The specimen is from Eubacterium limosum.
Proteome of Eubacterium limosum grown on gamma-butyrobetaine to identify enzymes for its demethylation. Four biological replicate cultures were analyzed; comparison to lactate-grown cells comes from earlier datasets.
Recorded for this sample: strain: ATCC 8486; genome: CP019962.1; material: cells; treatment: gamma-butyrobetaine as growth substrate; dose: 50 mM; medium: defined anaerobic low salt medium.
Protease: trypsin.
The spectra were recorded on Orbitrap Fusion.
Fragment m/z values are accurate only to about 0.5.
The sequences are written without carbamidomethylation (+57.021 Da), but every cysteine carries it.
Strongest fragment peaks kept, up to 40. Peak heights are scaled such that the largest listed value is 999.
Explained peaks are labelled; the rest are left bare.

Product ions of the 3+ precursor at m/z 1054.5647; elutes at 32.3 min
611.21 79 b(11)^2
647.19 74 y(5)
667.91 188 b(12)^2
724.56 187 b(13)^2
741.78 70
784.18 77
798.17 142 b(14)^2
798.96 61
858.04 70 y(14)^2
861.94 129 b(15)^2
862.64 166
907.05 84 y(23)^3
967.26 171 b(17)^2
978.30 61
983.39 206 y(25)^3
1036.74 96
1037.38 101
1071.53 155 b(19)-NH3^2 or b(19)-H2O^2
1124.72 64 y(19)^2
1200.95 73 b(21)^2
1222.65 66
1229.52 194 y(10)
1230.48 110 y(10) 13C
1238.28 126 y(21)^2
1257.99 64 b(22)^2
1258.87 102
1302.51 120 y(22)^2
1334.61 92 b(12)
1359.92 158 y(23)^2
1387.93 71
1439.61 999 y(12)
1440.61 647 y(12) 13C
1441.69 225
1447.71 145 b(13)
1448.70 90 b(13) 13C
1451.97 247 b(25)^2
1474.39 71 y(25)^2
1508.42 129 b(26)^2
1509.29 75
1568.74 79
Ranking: {"TLNDDKNIHAVLIFKPLPEQLDEEEIK": 0.99}
Mods: none; Chemical formula: C142H229N35O46; Explained intensity: 79%; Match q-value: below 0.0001; Stretches of unproven order: T1-L2, N3-D4, N7-I8, H9-V11, P16-L17, P18-L21